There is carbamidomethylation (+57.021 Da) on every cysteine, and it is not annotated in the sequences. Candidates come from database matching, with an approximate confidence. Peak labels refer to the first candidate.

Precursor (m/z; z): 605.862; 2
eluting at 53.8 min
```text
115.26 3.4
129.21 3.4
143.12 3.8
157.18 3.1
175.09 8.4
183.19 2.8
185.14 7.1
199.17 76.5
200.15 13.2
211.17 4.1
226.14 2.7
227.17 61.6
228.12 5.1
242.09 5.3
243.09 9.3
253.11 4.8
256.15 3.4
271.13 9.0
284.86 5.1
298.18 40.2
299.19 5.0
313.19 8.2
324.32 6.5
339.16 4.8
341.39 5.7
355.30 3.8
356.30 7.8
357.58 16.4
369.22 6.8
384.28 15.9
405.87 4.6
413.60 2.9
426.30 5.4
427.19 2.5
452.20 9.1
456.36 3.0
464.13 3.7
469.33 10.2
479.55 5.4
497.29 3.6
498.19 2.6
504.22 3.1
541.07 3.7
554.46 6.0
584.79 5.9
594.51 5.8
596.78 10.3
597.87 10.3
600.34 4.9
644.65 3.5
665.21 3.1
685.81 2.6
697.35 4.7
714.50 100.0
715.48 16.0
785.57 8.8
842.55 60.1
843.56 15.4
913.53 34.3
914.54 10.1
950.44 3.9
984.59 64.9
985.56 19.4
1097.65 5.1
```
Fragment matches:
m/z 175.09: y1 +R
m/z 504.22: y4 +TVE
m/z 714.50: y6 +PL
m/z 357.58: y6++
m/z 785.57: y7 +A
m/z 842.55: y8 +G
m/z 913.53: y9 +A
m/z 984.59: y10 +A
m/z 1097.65: y11 +L
m/z 227.17: b2 +LL
m/z 298.18: b3 +A
m/z 369.22: b4 +A
m/z 426.30: b5 +G
m/z 497.29: b6 +A
m/z 594.51: b7 +P
m/z 157.18: y1-H2O
m/z 600.34: y5-NH3
m/z 697.35: y6-NH3
m/z 384.28: y7-H2O++
m/z 199.17: a2
m/z 341.39: a4
m/z 469.33: a6
m/z 596.78: precursor-H2O++
m/z 715.48: y6 isotope
m/z 843.56: y8 isotope
m/z 914.54: y9 isotope
m/z 985.56: y10 isotope
Candidate peptides:
* LLAAGAPLTVER: 99%
Mods: none
Theoretical neutral mass: 1209.7081 Da
Matched intensity: 76%
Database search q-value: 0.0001

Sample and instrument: The sample is from Methylorubrum extorquens PA1. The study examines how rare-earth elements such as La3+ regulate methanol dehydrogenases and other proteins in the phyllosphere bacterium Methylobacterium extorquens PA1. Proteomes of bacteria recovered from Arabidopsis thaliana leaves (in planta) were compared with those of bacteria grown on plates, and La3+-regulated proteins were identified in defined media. The sample: strain: PA1; material: bacterial cells; setting: in planta (Arabidopsis thaliana phyllosphere). The protease here was trypsin. For these measurements the instrument was Orbitrap Fusion and fragmentation was done by HCD. Fragment masses are of low resolution, good to about 0.5 m/z.